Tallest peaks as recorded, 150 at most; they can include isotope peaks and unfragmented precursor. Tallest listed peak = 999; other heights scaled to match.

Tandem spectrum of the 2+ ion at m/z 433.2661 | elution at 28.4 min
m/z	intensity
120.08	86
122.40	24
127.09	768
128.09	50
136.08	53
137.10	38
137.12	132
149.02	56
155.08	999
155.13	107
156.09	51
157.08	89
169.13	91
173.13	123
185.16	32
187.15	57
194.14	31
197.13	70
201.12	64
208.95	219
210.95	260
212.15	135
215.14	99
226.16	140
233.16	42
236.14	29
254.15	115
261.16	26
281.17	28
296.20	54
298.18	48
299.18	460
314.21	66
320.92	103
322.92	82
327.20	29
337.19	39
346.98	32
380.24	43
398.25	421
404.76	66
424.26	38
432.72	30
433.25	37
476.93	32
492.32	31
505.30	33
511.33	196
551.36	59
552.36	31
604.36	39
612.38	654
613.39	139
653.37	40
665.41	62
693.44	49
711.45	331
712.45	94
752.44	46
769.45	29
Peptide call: GPVTIVSGK(+8)
Probability correct: 99%
Alternative assignments: none found
Formula: C32[13C]6H68N8[15N]2O12; Theoretical neutral mass: 864.5160 Da; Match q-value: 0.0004; Order not fixed by the main ion series: none
Annotated peaks: 127.09 a2 | 128.09 a2 isotope | 137.12 y1-H2O | 155.08 b2 | 155.13 y1 | 156.09 b2 isotope | 169.13 PV-CO internal | 173.13 VT-CO internal | 187.15 TI-CO internal | 194.14 y2-H2O | 197.13 PV internal | 201.12 VT internal | 212.15 y2 | 215.14 TI internal | 226.16 a3 | 236.14 b3-H2O | 254.15 b3 | 281.17 y3-H2O | 296.20 VTI-H2O internal | 298.18 PVT internal | 299.18 y3 | 314.21 VTI internal | 337.19 b4-H2O | 380.24 y4-H2O | 398.25 y4 | 404.76 y8++ | 424.26 prec-H2O++ | 511.33 y5 | 612.38 y6 | 613.39 y6 isotope | 693.44 y7-H2O | 711.45 y7

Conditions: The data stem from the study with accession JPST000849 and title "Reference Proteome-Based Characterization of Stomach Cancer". The sample was taken from Homo sapiens. Proteolysis was carried out with trypsin. Run on Q Exactive, fragmented with HCD.